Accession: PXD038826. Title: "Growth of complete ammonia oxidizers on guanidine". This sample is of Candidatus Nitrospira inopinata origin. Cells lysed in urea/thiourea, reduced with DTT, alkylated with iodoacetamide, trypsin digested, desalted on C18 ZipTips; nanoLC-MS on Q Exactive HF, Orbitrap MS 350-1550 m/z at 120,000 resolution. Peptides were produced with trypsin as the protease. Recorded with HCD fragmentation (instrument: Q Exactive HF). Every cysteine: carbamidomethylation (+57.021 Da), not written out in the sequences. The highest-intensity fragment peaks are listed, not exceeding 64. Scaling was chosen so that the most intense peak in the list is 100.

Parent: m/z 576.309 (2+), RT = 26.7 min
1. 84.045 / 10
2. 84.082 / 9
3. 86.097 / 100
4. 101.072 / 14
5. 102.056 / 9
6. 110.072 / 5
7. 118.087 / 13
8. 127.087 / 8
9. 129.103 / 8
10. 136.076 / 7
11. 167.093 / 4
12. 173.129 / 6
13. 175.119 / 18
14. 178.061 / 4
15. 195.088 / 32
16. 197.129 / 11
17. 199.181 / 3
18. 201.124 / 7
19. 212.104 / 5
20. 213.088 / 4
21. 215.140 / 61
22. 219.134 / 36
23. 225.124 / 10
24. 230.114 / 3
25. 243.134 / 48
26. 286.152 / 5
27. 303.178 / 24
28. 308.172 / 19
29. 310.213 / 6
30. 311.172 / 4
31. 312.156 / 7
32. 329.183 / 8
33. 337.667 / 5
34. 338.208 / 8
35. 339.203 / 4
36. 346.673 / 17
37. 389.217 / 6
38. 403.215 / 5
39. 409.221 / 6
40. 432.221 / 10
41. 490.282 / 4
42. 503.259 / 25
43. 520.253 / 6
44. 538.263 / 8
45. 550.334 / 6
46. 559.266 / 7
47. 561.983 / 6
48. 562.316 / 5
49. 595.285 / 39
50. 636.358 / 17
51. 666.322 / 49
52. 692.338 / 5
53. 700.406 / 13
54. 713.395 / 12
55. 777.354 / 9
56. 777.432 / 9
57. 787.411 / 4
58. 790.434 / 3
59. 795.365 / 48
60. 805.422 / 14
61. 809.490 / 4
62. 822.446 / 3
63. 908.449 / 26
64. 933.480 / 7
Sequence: GHITEGPLQTV
How sure: confident, 99%
Elemental formula: C50H82N14O17
Calculated mass: 1150.5982 Da
Share of listed intensity explained: 43%
Cleavages seen: 9 of 10
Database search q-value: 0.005
Protein: DUF3108 domain-containing protein (NITINOP_2239, A0A0S4KXK9)
Protein's organism: Candidatus Nitrospira
Observed mass: 1150.603 Da
Residues the ladder does not order: G1-H2
Fragment assignments:
1. 84.045 / 10 [imm(E-H2O)]
2. 84.082 / 9 [unassigned]
3. 86.097 / 100 [imm(L/I)]
4. 101.072 / 14 [imm(Q)]
5. 102.056 / 9 [imm(E)]
6. 110.072 / 5 [imm(H)]
7. 118.087 / 13 [y1+]
8. 127.087 / 8 [unassigned]
9. 129.103 / 8 [unassigned]
10. 136.076 / 7 [unassigned]
11. 167.093 / 4 [a2+]
12. 173.129 / 6 [unassigned]
13. 175.119 / 18 [unassigned]
14. 178.061 / 4 [unassigned]
15. 195.088 / 32 [b2+]
16. 197.129 / 11 [unassigned]
17. 199.181 / 3 [unassigned]
18. 201.124 / 7 [y2-H2O+]
19. 212.104 / 5 [unassigned]
20. 213.088 / 4 [unassigned]
21. 215.140 / 61 [unassigned]
22. 219.134 / 36 [y2+]
23. 225.124 / 10 [unassigned]
24. 230.114 / 3 [unassigned]
25. 243.134 / 48 [unassigned]
26. 286.152 / 5 [unassigned]
27. 303.178 / 24 [unassigned]
28. 308.172 / 19 [b3+]
29. 310.213 / 6 [unassigned]
30. 311.172 / 4 [unassigned]
31. 312.156 / 7 [unassigned]
32. 329.183 / 8 [y3-H2O+]
33. 337.667 / 5 [b7-H2O++]
34. 338.208 / 8 [unassigned]
35. 339.203 / 4 [int PLQ]
36. 346.673 / 17 [b7++]
37. 389.217 / 6 [unassigned]
38. 403.215 / 5 [b8++]
39. 409.221 / 6 [b4+]
40. 432.221 / 10 [unassigned]
41. 490.282 / 4 [unassigned]
42. 503.259 / 25 [unassigned]
43. 520.253 / 6 [b5-H2O+]
44. 538.263 / 8 [b5+]
45. 550.334 / 6 [unassigned]
46. 559.266 / 7 [unassigned]
47. 561.983 / 6 [unassigned]
48. 562.316 / 5 [unassigned]
49. 595.285 / 39 [b6+]
50. 636.358 / 17 [unassigned]
51. 666.322 / 49 [unassigned]
52. 692.338 / 5 [b7+]
53. 700.406 / 13 [unassigned]
54. 713.395 / 12 [unassigned]
55. 777.354 / 9 [unassigned]
56. 777.432 / 9 [a8+]
57. 787.411 / 4 [b8-H2O+]
58. 790.434 / 3 [unassigned]
59. 795.365 / 48 [unassigned]
60. 805.422 / 14 [b8+]
61. 809.490 / 4 [unassigned]
62. 822.446 / 3 [unassigned]
63. 908.449 / 26 [unassigned]
64. 933.480 / 7 [b9+]